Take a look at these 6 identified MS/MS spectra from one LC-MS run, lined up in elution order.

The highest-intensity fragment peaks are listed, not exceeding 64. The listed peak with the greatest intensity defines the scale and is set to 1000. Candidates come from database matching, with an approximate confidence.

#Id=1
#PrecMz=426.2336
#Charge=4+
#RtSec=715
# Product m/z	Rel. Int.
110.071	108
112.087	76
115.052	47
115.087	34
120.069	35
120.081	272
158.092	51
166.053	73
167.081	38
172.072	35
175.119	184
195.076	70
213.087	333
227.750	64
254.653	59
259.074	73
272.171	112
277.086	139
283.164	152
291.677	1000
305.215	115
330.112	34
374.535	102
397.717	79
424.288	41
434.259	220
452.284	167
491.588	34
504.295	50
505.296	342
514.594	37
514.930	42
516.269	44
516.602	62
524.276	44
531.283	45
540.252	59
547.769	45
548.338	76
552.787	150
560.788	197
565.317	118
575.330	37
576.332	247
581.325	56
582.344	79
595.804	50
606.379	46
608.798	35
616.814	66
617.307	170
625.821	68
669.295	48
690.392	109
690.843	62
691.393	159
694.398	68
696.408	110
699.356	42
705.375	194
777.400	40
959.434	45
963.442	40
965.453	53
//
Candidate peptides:
  (tmtpro)-FEGNRPDGPRPR: very high
From protein: YLP motif-containing protein 1 (YLPM1, P49750)
Explained peaks:
mz,ion
291.68,y5++
213.09,internal-PD
120.08,immonium F
560.79,b7++
175.12,y1
617.31,y11-NH3++
452.28,b1
283.16,y5-NH3++
552.79,y10-NH3++
565.32,y5-NH3
305.22,cleaved tag
272.17,y2
374.54,y10+++
397.72,y7++
582.34,y5
112.09,immonium R-NH3
625.82,y11++
616.81,y11-H2O++
254.65,y4-NH3++
581.33,b2
158.09,y1-NH3
524.28,y9-NH3++
424.29,a1
777.40,y7-NH3
172.07,internal-GN

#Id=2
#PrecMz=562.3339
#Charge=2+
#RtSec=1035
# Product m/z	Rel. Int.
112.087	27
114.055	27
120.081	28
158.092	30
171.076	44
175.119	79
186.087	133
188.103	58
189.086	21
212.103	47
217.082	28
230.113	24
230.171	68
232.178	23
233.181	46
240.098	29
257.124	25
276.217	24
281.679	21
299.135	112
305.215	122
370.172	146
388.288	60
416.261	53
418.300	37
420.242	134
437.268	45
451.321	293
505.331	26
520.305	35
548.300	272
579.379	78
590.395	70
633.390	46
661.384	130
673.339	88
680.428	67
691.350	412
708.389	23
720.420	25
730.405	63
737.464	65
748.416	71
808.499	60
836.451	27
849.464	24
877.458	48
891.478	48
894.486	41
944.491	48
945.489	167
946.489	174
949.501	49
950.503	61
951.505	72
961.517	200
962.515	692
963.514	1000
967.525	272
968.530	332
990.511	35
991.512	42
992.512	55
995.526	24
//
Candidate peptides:
  (ac)-AGQAFRK(tmtpro): high
From protein: 10 kDa heat shock protein, mitochondrial (HSPE1, P61604)
Explained peaks:
mz,ion
451.32,y1
370.17,b4
305.22,cleaved tag
299.14,b3
673.34,b6
590.40,y2-NH3
737.46,y3-NH3
808.50,y4-NH3
171.08,b2
120.08,immonium F
112.09,immonium R-NH3
114.06,b1

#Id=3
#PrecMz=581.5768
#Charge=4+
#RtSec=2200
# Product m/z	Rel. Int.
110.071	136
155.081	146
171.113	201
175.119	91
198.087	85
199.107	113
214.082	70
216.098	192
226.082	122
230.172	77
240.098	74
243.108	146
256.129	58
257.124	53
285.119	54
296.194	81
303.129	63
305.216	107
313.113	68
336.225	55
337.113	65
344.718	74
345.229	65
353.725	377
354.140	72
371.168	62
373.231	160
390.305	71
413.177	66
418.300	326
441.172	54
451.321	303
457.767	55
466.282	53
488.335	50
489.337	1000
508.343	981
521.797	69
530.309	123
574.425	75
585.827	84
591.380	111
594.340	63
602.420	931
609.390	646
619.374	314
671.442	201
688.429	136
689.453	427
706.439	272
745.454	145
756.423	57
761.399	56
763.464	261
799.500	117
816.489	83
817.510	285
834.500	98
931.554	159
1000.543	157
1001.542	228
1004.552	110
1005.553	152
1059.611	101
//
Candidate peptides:
  (tmtpro)-LALSQNQQSSGAAGPTGK(tmtpro): very high
From protein: Luc7-like protein 3 (LUC7L3, O95232)
Explained peaks:
mz,ion
489.34,b2
508.34,y2
602.42,b3
609.39,y3
689.45,b4
353.73,y4++
418.30,b1
451.32,y1
817.51,b5
706.44,y4
763.46,y5
671.44,b4-H2O
171.11,internal-PT-CO
216.10,internal-SQ
373.23,y5-H2O++
931.55,b6
155.08,internal-GP
243.11,internal-QN
745.45,y5-H2O
688.43,y4-H2O
799.50,b5-H2O
199.11,internal-PT
591.38,y3-H2O
305.22,cleaved tag
1059.61,b7
834.50,y6
198.09,internal-SQ-H2O
816.49,y6-H2O
296.19,y3-H2O++
574.43,a3
344.72,y4-H2O++
390.31,a1
303.13,internal-QSS
371.17,internal-QNQ
256.13,internal-GPT
285.12,internal-QSS-H2O
257.12,internal-QQ

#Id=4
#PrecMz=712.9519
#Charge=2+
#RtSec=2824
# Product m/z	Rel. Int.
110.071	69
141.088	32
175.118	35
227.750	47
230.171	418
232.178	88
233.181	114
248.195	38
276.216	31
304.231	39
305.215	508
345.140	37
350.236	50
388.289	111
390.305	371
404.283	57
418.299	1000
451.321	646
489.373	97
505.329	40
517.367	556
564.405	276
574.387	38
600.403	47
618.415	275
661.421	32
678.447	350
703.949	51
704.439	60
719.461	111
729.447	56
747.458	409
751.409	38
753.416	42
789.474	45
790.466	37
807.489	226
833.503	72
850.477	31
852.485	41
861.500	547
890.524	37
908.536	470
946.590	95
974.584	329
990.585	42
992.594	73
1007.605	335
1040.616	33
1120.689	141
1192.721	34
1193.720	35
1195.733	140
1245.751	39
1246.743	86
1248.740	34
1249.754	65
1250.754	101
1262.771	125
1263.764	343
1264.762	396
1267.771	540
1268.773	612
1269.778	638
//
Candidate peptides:
  (tmtpro)-LVTENLK(tmtpro): very high
From protein: Anoctamin-10 (ANO10, Q9NW15)
Explained peaks:
mz,ion
418.30,b1
451.32,y1
517.37,b2
861.50,b5
305.22,cleaved tag
908.54,y5
747.46,b4
390.31,a1
678.45,y3
1007.61,y6
974.58,b6
564.41,y2
618.42,b3
807.49,y4
719.46,a4
489.37,a2
946.59,a6
833.50,a5
704.44,precursor-NH3++
729.45,b4-H2O
703.95,precursor-H2O++
600.40,b3-H2O
789.47,y4-H2O
990.59,y6-NH3
890.52,y5-H2O
790.47,y4-NH3
345.14,internal-TEN
661.42,y3-NH3

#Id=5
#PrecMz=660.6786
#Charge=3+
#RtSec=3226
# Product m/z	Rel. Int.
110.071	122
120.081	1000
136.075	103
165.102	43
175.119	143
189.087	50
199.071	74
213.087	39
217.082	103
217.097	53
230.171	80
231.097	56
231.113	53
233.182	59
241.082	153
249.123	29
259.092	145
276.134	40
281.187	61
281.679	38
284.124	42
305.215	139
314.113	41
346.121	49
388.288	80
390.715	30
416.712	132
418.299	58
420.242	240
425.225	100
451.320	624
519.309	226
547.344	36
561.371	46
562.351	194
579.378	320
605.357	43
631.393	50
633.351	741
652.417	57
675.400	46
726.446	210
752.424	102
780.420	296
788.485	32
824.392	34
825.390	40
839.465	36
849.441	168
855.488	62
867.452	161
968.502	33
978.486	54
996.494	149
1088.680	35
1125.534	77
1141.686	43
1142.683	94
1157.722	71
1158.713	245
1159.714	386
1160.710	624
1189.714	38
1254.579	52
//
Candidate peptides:
  (tmtpro)-DVNFSEEEFQK(tmtpro): very high
From protein: RILP-like protein 1 (RILPL1, Q5EBL4)
Explained peaks:
mz,ion
120.08,immonium F
633.35,b3
451.32,y1
579.38,y2
780.42,b4
420.24,b1
519.31,b2
726.45,y3
562.35,y2-NH3
849.44,b5-H2O
867.45,b5
241.08,internal-EE-H2O
996.49,b6
259.09,internal-EE
305.22,cleaved tag
217.08,internal-SE
752.42,a4
1125.53,b7
199.07,internal-SE-H2O
855.49,y4
231.10,internal-EE-CO
978.49,b6-H2O
1254.58,b8
189.09,internal-SE-CO
561.37,y2-H2O
605.36,a3
276.13,internal-FQ
281.68,y2-NH3++
968.50,a6

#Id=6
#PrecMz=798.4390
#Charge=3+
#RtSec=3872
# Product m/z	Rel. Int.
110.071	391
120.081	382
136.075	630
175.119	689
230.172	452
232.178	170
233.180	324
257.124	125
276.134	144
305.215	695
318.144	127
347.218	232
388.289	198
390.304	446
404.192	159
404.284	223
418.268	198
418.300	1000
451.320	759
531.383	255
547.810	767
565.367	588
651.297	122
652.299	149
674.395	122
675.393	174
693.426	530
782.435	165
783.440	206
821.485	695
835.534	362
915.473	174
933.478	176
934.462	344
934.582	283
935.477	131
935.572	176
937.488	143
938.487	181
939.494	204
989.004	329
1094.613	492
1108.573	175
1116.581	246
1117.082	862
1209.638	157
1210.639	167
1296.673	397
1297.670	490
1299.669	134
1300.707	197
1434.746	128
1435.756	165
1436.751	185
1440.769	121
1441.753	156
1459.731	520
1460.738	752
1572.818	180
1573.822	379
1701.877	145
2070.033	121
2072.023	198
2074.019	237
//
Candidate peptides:
  (tmtpro)-LFQQIYSDGSDEVK(tmtpro)R: very high
From protein: Protein SGT1 homolog (SUGT1, Q9Y2Z0)
Explained peaks:
mz,ion
418.30,b1
547.81,y7++
1460.74,y10 13C
305.22,cleaved tag
821.49,b4
175.12,y1
136.08,immonium Y
565.37,b2
693.43,b3
1459.73,y10
1094.61,y7
1297.67,y9 13C
390.30,a1
1296.67,y9
120.08,immonium F
835.53,y4
418.27,y4++
1572.82,y11
1210.64,y8 13C
404.19,internal-FQQ
1209.64,y8
276.13,internal-FQ
257.12,internal-QQ

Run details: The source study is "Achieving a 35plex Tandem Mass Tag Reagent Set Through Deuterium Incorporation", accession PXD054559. Organism of origin: Homo sapiens. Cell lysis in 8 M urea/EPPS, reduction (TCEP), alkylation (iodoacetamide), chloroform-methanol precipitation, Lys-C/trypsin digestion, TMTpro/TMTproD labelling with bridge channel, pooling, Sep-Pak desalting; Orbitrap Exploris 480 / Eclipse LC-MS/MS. The sample: material: cells. Protease used: trypsin. Spectra were acquired by HCD fragmentation.